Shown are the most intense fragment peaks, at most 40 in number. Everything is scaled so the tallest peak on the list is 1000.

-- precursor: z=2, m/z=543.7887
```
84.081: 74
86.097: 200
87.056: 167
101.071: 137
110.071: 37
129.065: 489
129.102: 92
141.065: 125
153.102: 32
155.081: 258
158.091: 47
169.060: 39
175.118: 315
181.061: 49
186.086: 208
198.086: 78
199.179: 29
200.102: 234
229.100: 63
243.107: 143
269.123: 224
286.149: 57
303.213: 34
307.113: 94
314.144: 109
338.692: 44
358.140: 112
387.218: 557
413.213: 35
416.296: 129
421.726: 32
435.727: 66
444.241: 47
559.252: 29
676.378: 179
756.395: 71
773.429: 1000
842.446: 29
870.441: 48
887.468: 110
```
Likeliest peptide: AGANPMEIKR
Match confidence: near certain
Other possibilities: -
Mods: none
Chemical formula: C45H79N15O14S
Theoretical neutral mass: 1085.5652 Da
Share of listed intensity explained: 78%
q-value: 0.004
Precursor neutral mass: 1085.563 Da
Specificity: one end was not made by the enzyme
Order not shown by the fragments: A1-G2, M6-E7
What each peak is: 84.08 [Imm-K-NH3], 86.10 [Imm-L/I], 87.06 [Imm-N], 101.07 [a2], 129.07 [b2], 158.09 [y1-NH3], 175.12 [y1], 186.09 [int AN], 200.10 [b3], 229.10 [int PM], 243.11 [int GAN], 286.15 [a4], 303.21 [y2], 314.14 [b4], 338.69 [y5^2+], 358.14 [int PME], 387.22 [y6^2+], 416.30 [y3], 435.73 [y7-NH3^2+], 444.24 [y7^2+], 676.38 [y5], 773.43 [y6], 870.44 [y7-NH3], 887.47 [y7]

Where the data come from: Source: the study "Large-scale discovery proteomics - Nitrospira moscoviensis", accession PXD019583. Species of origin: Nitrospira moscoviensis. Conditions of this sample: run type: fraction series; strain: M-1; genome: NZ_CP011801.1; material: cells; medium: NOB mineral salts medium with nitrite; setting: membrane bioreactor, steady state; extract: soluble protein fraction, high pH reversed-phase fractionated; fraction: high pH fraction 5. For digestion, trypsin was used. The instrument used was Q Exactive.